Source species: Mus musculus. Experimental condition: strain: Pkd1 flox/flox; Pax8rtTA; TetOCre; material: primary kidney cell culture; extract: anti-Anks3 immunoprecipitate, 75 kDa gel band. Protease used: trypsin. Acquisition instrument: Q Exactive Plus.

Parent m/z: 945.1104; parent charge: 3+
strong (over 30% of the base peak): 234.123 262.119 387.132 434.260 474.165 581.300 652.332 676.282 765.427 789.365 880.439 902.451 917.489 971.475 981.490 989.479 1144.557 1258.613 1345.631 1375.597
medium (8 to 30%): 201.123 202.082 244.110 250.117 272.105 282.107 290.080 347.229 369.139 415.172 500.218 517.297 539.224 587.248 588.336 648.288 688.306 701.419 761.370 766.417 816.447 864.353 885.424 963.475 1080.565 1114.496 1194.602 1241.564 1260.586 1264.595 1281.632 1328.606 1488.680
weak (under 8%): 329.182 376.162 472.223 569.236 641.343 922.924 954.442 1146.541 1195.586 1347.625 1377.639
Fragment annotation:
int LS	201.12
int SN	202.08
a(2)	234.12
b(2)-H2O	244.11
b(2)	262.12
int PC[+71.0371]	272.11
int C[+71.0371]D	290.08
y(3)	347.23
b(3)	376.16
int PC[+71.0371]D	387.13
int NYH	415.17
y(4)	434.26
int LSPC[+71.0371]	472.22
int SPC[+71.0371]D	474.17
int PC[+71.0371]DL	500.22
y(5)-CH4SO	517.30
b(4)	539.22
y(5)	581.30
int PC[+71.0371]DLS	587.25
y(6)-CH4SO	588.34
a(5)	648.29
y(6)	652.33
b(5)	676.28
b(11)^2	688.31
y(7)-CH4SO	701.42
a(6)	761.37
y(7)	765.43
b(6)	789.37
y(8)-CH4SO	816.45
y(8)	880.44
b(7)-NH3	885.42
b(7)	902.45
y(9)-CH4SO	917.49
y(16)^2	922.92
y(9)-H2O	963.48
b(8)-H2O	971.48
y(9)	981.49
b(8)	989.48
y(10)	1144.56
y(11)-CH4SO	1194.60
y(11)-NH3	1241.56
y(11)	1258.61
b(10)	1260.59
y(12)-CH4SO	1281.63
y(12)-NH3	1328.61
y(12)	1345.63
b(11)	1375.60
b(12)	1488.68
Suggested sequence: NFNYHILSPC[+71.0371]DLSNYTDLAM[+15.9949]STVK
Certainty: 75%
Competing matches: something unlisted (25%)
Precursor neutral mass: 2832.309 Da